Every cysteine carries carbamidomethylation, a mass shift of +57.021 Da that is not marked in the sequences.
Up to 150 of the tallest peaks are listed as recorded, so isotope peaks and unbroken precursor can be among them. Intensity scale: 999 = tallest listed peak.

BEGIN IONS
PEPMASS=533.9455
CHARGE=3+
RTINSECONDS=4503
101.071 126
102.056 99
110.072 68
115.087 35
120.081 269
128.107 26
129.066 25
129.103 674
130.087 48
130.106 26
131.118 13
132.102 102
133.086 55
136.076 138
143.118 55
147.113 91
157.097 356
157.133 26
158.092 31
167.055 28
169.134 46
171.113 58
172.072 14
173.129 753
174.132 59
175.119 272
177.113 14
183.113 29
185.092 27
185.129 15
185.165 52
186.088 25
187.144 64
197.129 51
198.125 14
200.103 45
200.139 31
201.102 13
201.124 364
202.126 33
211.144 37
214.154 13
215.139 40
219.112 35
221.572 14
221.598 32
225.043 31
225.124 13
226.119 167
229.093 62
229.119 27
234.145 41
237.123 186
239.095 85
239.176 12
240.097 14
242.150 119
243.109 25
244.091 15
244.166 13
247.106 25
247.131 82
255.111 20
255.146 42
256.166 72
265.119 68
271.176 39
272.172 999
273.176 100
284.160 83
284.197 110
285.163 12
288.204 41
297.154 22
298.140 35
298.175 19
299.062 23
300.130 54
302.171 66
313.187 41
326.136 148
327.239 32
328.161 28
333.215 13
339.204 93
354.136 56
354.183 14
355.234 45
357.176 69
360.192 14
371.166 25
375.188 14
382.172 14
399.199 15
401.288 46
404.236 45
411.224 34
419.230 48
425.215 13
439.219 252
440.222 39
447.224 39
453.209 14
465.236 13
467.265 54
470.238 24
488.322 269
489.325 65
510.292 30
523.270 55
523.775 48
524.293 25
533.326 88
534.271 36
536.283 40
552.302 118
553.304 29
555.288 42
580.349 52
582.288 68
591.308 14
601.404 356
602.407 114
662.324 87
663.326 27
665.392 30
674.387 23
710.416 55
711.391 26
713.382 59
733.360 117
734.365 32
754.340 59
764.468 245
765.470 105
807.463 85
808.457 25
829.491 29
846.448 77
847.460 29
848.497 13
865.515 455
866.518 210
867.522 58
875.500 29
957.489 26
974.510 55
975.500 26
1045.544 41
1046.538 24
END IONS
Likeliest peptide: (+43.01)-IVGGNAAQLAQFDPR - secure
Explained intensity: 32%
Backbone bonds with an ion: 10 of 14
Source protein: Glycerol-3-phosphate dehydrogenase [NAD(+)], cytoplasmic (GPD1, P21695)
Protein's organism: Homo sapiens
Observed mass: 1598.815 Da
Residues whose order the peaks leave open: G4-A6, Q11-D13
Assigned peaks: y1 at 175.12; y2 at 272.17; y5 at 662.32; y6 at 733.36; y7 at 846.45; y8 at 974.51; y9 at 1045.54; y9++ at 523.27; b1 at 157.10; b2 at 256.17; b3 at 313.19; b6 at 555.29; y1-NH3 at 158.09; y2-NH3 at 255.15; a1 at 129.10; GGN internal at 229.09; GNA internal at 243.11; GGNA internal at 300.13; VGGN internal at 328.16; immonium Q at 101.07; immonium F at 120.08; a1 iso1 at 130.11; y2 iso1 at 273.18; y9++ iso1 at 523.78; y5 iso1 at 663.33; y6 iso1 at 734.37; y9 iso1 at 1046.54

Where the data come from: Derived from Homo sapiens. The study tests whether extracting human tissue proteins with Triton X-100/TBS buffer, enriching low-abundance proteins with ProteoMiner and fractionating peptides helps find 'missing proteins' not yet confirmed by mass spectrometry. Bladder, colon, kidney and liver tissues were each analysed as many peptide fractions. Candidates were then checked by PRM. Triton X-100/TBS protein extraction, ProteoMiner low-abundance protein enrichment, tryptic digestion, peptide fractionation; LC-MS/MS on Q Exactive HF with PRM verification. Conditions of this sample: material: liver tissue; method: LC-MS/MS, Q Exactive HF. The sample was digested using trypsin. Fragmentation was done with HCD.